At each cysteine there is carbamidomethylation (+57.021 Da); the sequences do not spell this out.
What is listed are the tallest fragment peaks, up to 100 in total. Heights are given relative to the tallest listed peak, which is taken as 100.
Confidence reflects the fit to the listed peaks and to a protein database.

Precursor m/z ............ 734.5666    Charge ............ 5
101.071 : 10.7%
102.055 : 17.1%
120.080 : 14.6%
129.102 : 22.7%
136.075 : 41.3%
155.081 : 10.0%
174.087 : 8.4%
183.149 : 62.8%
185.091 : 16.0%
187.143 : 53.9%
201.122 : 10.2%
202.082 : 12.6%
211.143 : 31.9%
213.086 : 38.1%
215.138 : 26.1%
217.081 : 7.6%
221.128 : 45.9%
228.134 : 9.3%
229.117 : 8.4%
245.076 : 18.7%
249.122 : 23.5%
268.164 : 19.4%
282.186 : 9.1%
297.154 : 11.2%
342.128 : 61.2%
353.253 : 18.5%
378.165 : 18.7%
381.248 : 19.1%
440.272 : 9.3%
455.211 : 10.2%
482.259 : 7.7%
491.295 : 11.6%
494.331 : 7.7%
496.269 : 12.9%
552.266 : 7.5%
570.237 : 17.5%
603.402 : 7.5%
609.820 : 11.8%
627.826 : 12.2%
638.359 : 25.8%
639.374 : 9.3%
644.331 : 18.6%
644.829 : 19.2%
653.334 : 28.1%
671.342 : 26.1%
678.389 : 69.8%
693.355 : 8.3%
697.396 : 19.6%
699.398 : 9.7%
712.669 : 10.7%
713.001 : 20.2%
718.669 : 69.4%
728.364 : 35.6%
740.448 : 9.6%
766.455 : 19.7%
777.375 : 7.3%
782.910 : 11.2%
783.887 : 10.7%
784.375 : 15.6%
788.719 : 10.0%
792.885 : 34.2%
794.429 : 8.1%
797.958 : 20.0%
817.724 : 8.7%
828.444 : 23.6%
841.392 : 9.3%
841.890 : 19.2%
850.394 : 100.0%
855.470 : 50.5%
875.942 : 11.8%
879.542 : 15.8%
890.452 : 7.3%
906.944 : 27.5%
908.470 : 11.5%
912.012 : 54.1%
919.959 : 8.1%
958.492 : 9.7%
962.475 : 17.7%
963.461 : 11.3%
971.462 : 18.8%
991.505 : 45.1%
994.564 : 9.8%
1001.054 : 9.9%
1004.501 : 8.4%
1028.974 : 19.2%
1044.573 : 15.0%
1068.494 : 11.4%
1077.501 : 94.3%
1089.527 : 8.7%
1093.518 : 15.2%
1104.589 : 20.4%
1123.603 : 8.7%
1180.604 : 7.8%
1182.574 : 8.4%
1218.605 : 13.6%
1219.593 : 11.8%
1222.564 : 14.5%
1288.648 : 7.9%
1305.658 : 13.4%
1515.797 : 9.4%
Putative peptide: TLQKLDEYLNSPLPDEIDENSMEDIKFSTRK 99%
Modified residues: none
Chemical formula: C159H254N40O57S
Error: +1.1 ppm
Cleavages seen: 22 of 30
Interpreted peaks: 491.30 -> y(4); 638.36 -> y(5) +F; 766.46 -> y(6) +K; 879.54 -> y(7) +I; 440.27 -> y(7)++; 994.56 -> y(8) +D; 1123.60 -> y(9) +E; 627.83 -> y(10)++ +M; 671.34 -> y(11)++ +S; 728.36 -> y(12)++ +N; 792.89 -> y(13)++ +E; 850.39 -> y(14)++ +D; 906.94 -> y(15)++ +I; 971.46 -> y(16)++ +E; 1028.97 -> y(17)++ +D; 1077.50 -> y(18)++ +P; 718.67 -> y(18)+++; 1182.57 -> y(20)++ +PL; 788.72 -> y(20)+++; 817.72 -> y(21)+++ +S; 215.14 -> b(2) +TL; 699.40 -> b(6); 828.44 -> b(7) +E; 991.51 -> b(8) +Y; 1104.59 -> b(9) +L; 609.82 -> b(10)++ +N; 1305.66 -> b(11) +S; 653.33 -> b(11)++; 1515.80 -> b(13) +PL; 129.10 -> y(1)-H2O; 783.89 -> y(13)-H2O++; 784.38 -> y(13)-NH3++; 841.39 -> y(14)-H2O++; 841.89 -> y(14)-NH3++; 1068.49 -> y(18)-H2O++; 1288.65 -> b(11)-NH3; 644.33 -> b(11)-H2O++; 693.36 -> b(12)-NH3++; 919.96 -> b(16)-H2O++; 187.14 -> a(2); 174.09 -> internal NS-CO; 183.15 -> internal PL-CO; 185.09 -> internal SP; 201.12 -> internal LD-CO; 202.08 -> internal NS; 211.14 -> internal PL; 213.09 -> internal PD; 217.08 -> internal DE-CO; 228.13 -> internal LN; 229.12 -> internal LD; 245.08 -> internal DE; 342.13 -> internal PDE; 455.21 -> internal LPDE; 552.27 -> internal PLPDE; 570.24 -> internal PDEID; 101.07 -> immonium Q; 102.06 -> immonium E; 120.08 -> immonium F; 136.08 -> immonium Y; 644.83 -> b(11)-H2O++ M+1

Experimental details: The sample derives from Homo sapiens. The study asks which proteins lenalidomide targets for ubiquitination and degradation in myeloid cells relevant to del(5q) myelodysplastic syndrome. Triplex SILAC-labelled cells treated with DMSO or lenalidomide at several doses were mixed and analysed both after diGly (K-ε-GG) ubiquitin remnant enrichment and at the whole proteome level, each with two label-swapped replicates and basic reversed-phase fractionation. Experimental condition: extract: whole proteome; method: triplex SILAC (light/medium/heavy), basic reversed-phase fractionation, Q Exactive; silac mix: light lenalidomide 1 uM, medium lenalidomide 10 uM, heavy DMSO; fraction: 07. Cleavage enzyme: trypsin. Peptides were fragmented with HCD.